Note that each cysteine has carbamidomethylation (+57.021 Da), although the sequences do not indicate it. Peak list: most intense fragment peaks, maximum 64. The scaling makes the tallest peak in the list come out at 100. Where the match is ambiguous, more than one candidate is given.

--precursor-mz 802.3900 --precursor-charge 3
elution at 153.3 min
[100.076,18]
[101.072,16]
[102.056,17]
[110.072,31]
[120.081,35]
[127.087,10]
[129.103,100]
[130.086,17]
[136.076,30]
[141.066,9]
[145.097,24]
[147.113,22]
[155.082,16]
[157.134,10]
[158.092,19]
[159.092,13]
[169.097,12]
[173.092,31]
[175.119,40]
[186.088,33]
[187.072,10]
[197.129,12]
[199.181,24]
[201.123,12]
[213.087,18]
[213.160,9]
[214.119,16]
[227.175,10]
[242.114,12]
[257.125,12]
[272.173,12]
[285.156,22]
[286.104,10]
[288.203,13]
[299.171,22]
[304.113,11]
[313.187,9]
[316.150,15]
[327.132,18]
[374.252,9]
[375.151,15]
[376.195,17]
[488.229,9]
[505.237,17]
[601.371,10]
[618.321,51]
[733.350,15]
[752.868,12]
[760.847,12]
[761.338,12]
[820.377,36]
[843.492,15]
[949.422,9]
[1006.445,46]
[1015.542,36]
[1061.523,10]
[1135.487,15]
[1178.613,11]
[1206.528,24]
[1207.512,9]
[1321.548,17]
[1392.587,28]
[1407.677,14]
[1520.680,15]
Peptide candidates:
1. ATSDLVNAIKADAEGESDLENSR (firm)
Mods: none; Molecular formula: C97H161N29O42; Calculated monoisotopic mass: 2404.1354 Da; Error: +5.3 ppm; Backbone bonds with an ion: 15 of 22; Protein: Talin-1 (TLN1, Q9Y490); Location: 832-854; Organism: Homo sapiens; Observed mass: 2404.148 Da; Order taken from the database: A1-T2, S3-D4, L5-I9, N21-S22
Marked peaks: y5 = 618.321 | y9 = 1006.445 | y1 = 175.119 | y7 = 820.377 | b2 = 173.092 | y13 = 1392.587 | a2 = 145.097 | y11 = 1206.528 | internal-VNA = 285.156 | internal-NAI = 299.171 | y1-NH3 = 158.092 | y12 = 1321.548 | immonium E = 102.056 | y3 = 376.195 | y4 = 505.237 | b2-H2O = 155.082 | y6 = 733.350 | b4 = 375.151 | internal-SDL = 316.150 | y10 = 1135.487 | y14 = 1520.680 | b3-H2O = 242.114 | y14++ = 760.847 | internal-TSD = 304.113 | internal-TSD-H2O = 286.104 | y8 = 949.422

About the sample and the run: Sample species: Homo sapiens. Acquired with HCD fragmentation.